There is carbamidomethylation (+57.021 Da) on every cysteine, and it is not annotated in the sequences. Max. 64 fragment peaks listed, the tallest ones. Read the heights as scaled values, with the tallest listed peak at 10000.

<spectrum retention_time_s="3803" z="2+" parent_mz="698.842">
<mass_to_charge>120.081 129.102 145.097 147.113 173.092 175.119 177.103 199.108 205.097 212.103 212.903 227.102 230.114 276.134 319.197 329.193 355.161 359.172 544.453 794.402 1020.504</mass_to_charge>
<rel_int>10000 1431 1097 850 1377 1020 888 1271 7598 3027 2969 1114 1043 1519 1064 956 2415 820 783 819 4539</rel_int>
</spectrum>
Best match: FGATPEQAFEATK, 99%
Elemental formula: C63H93N15O21; Calculated mass: 1395.6670 Da; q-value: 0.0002; Neutral mass: 1395.669 Da
Fragment assignments: imm F = 120.081, y1-H2O = 129.102, internal AT-CO = 145.097, y1 = 147.113, internal AT = 173.092, a2 = 177.103, internal TP = 199.108, b2 = 205.097, internal GAT-H2O = 212.103, internal PE = 227.102, internal GAT = 230.114, b3 = 276.134, y3 = 319.197, internal PEQ = 355.161, b4-H2O = 359.172, y7 = 794.402, y9 = 1020.504

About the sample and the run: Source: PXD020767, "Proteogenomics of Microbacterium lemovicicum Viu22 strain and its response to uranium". The sample comes from Microbacterium sp. LEw-1055. Digestion protease: trypsin. MS/MS acquired on Q Exactive HF.